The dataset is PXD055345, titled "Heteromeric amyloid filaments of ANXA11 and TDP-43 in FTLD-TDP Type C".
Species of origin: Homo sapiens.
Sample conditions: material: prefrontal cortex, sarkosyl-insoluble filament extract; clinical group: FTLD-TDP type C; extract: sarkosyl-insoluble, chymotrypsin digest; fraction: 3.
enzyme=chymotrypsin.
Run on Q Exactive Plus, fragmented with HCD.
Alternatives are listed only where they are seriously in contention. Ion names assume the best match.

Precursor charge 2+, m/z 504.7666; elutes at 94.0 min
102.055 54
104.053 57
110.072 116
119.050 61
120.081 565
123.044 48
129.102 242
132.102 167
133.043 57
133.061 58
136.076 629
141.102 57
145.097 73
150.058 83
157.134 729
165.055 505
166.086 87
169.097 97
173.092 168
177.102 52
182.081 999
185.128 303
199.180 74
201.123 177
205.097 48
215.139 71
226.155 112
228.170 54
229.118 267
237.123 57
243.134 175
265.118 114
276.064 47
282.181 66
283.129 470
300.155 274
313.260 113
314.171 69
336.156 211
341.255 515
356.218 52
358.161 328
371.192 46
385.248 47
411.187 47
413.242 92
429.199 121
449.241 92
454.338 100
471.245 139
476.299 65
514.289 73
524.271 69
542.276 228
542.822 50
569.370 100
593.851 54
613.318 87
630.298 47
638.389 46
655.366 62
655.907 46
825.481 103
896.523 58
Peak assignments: y1 = 182.081, y2 = 283.129, b2 = 185.128, b3 = 300.155, b4 = 413.242, b6 = 655.366, y2-H2O = 265.118, y3-H2O = 336.156, y4-H2O = 449.241, b5-H2O = 524.271, a2 = 157.134, internal AT-CO = 145.097, internal AT = 173.092, internal LD-CO = 201.123, internal IE-CO = 215.139, internal LD = 229.118, internal IE = 243.134, internal EIA = 314.171, internal IEI = 356.218, internal DIE = 358.161, internal LDIE = 471.245, Imm-E = 102.055, Imm-Y = 136.076
Proposed peptide: ALDIEIATY
Chance of being right: 0.50
Competing matches: ALDLEIATY (0.50)
Mass alone cannot separate the I and L versions.
Observed mass: 1007.519 Da